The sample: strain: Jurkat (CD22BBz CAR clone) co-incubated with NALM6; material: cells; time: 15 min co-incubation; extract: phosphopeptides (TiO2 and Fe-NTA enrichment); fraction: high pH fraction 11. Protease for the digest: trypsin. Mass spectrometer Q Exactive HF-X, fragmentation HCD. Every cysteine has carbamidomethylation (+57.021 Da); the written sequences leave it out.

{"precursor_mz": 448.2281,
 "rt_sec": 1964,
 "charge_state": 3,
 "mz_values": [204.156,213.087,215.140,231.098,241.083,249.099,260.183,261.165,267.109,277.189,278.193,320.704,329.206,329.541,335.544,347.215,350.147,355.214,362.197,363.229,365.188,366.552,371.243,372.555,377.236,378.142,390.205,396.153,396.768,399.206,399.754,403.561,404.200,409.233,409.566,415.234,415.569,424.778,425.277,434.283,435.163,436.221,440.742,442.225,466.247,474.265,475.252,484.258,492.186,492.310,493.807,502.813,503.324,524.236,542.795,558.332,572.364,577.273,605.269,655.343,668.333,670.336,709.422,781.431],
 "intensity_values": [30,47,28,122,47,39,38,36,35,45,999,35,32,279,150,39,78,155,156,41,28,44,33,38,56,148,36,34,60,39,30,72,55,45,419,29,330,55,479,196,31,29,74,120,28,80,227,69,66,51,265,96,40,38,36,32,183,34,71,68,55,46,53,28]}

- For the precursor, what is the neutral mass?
  1341.662 Da, the result of (m/z minus 1.00728) times 3.

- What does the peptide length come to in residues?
  Length: 11 residues.

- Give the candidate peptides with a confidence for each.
  EEHGGLIR(+6)S(ph)PR(+6), probability 99%

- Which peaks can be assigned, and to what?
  [(278.19, "y2 +PR(+6)"), (474.27, "y8^2"), (542.80, "y9^2 +H"), (362.20, "y9^3"), (396.15, "b3 +EEH"), (260.18, "y2-H2O"), (261.17, "y2-NH3"), (347.22, "y3-H3PO4"), (396.77, "y7-H3PO4^2"), (425.28, "y8-H3PO4^2"), (493.81, "y9-H3PO4^2"), (558.33, "y10-H3PO4^2"), (241.08, "b2-H2O"), (378.14, "b3-H2O"), (435.16, "b4-H2O"), (492.19, "b5-H2O"), (605.27, "b6-H2O"), (440.74, "b8-H2O^2"), (484.26, "b9-H3PO4^2"), (524.24, "b9-H2O^2"), (231.10, "a2"), (415.57, "parent-H3PO4^3"), (442.23, "parent-H2O^3"), (249.10, "internal EH-H2O"), (267.11, "internal EH")]